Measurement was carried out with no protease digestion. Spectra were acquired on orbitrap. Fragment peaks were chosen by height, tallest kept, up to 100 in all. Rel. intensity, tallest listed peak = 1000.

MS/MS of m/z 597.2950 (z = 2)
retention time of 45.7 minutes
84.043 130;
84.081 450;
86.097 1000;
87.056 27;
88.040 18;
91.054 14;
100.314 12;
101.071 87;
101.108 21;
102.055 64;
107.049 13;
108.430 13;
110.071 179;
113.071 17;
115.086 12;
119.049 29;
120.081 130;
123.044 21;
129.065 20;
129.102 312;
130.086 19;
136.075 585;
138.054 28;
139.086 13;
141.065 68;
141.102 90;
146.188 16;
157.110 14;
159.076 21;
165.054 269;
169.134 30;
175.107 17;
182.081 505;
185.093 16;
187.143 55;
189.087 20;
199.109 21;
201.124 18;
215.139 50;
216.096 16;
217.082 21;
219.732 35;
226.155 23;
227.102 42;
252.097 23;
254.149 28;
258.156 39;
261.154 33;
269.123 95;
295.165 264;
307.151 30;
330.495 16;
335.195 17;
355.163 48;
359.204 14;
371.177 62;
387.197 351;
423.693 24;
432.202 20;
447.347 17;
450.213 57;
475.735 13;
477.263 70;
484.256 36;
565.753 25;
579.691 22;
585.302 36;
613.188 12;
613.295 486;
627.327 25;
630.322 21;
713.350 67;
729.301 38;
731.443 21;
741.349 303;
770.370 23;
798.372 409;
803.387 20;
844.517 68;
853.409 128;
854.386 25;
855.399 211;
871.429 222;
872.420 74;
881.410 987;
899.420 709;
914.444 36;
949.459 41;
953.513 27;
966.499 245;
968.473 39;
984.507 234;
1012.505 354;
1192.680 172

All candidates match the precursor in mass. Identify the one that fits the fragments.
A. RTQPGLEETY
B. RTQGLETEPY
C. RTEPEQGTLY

Selected: C, RTEPEQGTLY. Matched b and y ions stand at 3 for A, 3 for B and 13 for C.

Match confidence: confident
Labelled peaks:
mz,ion
84.04,Imm-E-H2O
86.10,Imm-L/I
101.07,Imm-Q
102.06,Imm-E
136.08,Imm-Y
141.07,internal GT-H2O
159.08,internal GT
182.08,y1
187.14,internal TL-CO
199.11,internal EP-CO
215.14,internal TL
227.10,internal EP
258.16,b2
295.17,y2
307.15,b5^2
355.16,internal PEQ
359.20,a3
371.18,b6^2
387.20,b3
450.21,b8^2
484.26,b4
585.30,a5
613.30,b5
741.35,b6
798.37,b7
871.43,a8
881.41,b8-H2O
899.42,b8
984.51,a9
1012.51,b9